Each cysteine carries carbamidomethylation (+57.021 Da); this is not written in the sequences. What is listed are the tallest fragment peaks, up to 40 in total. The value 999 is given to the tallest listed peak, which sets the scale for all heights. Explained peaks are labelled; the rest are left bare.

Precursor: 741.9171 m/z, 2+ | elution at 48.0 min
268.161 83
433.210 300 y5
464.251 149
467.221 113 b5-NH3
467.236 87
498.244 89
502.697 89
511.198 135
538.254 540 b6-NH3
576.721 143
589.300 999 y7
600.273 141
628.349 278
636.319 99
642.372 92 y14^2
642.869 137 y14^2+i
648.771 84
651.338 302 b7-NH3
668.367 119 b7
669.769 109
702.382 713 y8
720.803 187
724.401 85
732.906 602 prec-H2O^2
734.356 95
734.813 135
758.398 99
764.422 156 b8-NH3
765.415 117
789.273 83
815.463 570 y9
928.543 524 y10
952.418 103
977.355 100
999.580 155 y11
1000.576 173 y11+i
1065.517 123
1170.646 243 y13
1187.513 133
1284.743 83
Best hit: QALGNALLLGVGGSGR
Chance of being right: 0.99
Could also be: n/a
Chemical formula: C63H111N21O20
Intensity explained: 67%
Bonds covered: 8 of 15
Residues the ladder does not order: Q1-A2, G4-N5, G10-V11, G12-R16

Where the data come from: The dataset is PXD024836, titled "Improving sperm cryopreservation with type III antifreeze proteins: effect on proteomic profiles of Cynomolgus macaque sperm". Conditions of this sample: organism: Macaca fascicularis; material: sperm. The digesting enzyme was trypsin. Measurements were performed with timsTOF Pro as the instrument.